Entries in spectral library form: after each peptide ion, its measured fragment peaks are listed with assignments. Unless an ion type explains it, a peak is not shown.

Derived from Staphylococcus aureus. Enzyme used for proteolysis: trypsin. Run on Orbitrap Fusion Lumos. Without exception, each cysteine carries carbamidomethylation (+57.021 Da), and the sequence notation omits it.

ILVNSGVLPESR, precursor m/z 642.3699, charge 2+
175.119[24] (y1)
185.165[35] (LV-CO internal)
186.124[10] (VN-CO internal)
199.180[300] (a2)
202.082[16] (NS internal)
213.160[25] (LV internal)
214.118[43] (VN internal)
227.175[385] (b2)
244.129[17] (SGV internal)
259.104[16] (NSG internal)
262.151[109] (y2)
301.150[16] (VNS internal)
326.244[25] (b3)
327.203[23] (LVN internal)
358.173[30] (VNSG internal)
488.247[297] (y4)
567.312[14] (b6-NH3)
601.330[265] (y5)
666.381[18] (b7-NH3)
700.398[83] (y6)
757.420[384] (y7)
826.439[24] (y8-H2O)
844.451[460] (y8)
940.486[29] (y9-H2O)
941.472[110] (y9-NH3)
958.494[1000] (y9)
1040.537[115] (y10-NH3)
1057.561[731] (y10)
1170.643[79] (y11)
Estimated confidence: 99%